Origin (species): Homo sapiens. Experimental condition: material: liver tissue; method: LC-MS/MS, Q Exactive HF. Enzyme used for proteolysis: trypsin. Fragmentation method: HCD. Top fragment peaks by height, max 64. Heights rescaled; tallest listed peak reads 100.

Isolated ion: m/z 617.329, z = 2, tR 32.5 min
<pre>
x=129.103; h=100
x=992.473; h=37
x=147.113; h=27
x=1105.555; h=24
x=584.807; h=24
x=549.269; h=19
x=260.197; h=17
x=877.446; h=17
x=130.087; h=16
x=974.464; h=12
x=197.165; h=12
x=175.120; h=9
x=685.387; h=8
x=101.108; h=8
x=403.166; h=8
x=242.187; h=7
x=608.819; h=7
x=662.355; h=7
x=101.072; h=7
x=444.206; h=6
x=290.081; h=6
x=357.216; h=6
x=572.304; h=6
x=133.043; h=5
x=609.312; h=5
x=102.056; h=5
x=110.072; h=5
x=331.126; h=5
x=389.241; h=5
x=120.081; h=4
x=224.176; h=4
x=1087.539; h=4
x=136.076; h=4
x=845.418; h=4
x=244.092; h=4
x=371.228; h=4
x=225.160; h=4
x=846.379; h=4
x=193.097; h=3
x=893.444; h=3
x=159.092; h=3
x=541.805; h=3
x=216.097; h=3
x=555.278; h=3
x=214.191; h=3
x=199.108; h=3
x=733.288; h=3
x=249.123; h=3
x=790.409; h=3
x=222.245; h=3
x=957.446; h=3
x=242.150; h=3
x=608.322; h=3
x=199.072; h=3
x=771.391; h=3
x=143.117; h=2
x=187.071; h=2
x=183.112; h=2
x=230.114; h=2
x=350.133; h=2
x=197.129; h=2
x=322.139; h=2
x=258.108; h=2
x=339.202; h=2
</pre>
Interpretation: KLDSQIC[Carbamidomethyl]ELK (confidence 99%)
Bonds covered: 9 of 9; Organism: Homo sapiens
Labelled peaks: imm Q at 101.07, a1 at 101.11, imm E at 102.06, y1-H2O at 129.10, y1-NH3 at 130.09, imm C(cam) at 133.04, y1 at 147.11, a2 at 214.19, internal SQ at 216.10, b2-H2O at 224.18, b2-NH3 at 225.16, internal QI at 242.15, b2 at 242.19, y2 at 260.20, internal C[Carbamidomethyl]E at 290.08, internal DSQ at 331.13, b3-H2O at 339.20, b3 at 357.22, y3-H2O at 371.23, y3 at 389.24, internal IC[Carbamidomethyl]E at 403.17, internal LDSQ at 444.21, y4 at 549.27, b5-NH3 at 555.28, b5 at 572.30, precursor-H2O²⁺ at 608.32, precursor-NH3²⁺ at 608.82, y5 at 662.36, b6 at 685.39, y6 at 790.41, b7 at 845.42, y7 at 877.45, b8 at 974.46, y8 at 992.47, b9 at 1087.54, y9 at 1105.56